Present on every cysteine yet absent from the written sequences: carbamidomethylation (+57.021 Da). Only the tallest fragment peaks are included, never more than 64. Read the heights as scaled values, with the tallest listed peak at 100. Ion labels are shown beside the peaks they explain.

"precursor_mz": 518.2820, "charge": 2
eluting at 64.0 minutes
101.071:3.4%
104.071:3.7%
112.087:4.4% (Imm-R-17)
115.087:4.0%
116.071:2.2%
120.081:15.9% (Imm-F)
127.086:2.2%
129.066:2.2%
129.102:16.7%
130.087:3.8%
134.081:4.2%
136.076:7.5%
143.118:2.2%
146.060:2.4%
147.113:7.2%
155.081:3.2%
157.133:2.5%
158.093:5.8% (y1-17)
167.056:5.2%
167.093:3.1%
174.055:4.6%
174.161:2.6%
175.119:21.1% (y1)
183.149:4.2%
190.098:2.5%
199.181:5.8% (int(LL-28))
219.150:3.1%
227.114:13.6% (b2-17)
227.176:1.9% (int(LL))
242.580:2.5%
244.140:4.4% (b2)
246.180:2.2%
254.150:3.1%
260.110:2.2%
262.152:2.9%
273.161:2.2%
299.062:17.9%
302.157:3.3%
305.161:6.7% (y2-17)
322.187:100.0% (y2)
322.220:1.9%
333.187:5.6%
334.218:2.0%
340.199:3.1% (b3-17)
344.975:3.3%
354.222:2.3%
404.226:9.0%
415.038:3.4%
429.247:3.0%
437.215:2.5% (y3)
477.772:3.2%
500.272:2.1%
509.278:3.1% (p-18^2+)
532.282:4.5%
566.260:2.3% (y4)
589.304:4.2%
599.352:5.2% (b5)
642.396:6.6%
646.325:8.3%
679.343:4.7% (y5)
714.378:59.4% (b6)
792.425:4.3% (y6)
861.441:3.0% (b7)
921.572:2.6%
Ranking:
1) SRLLEDFR (confidence 0.99)
PTMs: none | Chemical formula: C45H74N14O14 | Theoretical neutral mass: 1034.5509 Da | Precursor mass error: -1.4 ppm | Explained intensity: 58% | Bond coverage: 6 of 7 | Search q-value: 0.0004

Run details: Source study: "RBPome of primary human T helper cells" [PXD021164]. The sample was sourced from Homo sapiens. The study maps RNA-binding proteins (the RBPome) of primary T helper cells by UV crosslinking followed by oligo-dT RNA interactome capture and orthogonal organic phase separation. This human RNA interactome capture subset compares UV-crosslinked with non-crosslinked CD4+ T cell blasts cultured under TH0 conditions from separate donors, plus one induced regulatory T cell sample. Sample details: material: CD4+ T helper cells (TH0 culture); treatment: UV crosslinking; extract: oligo-dT RNA interactome capture eluate, RNase treated. Digested with trypsin. Fragmentation by HCD; spectra measured on Q Exactive HF.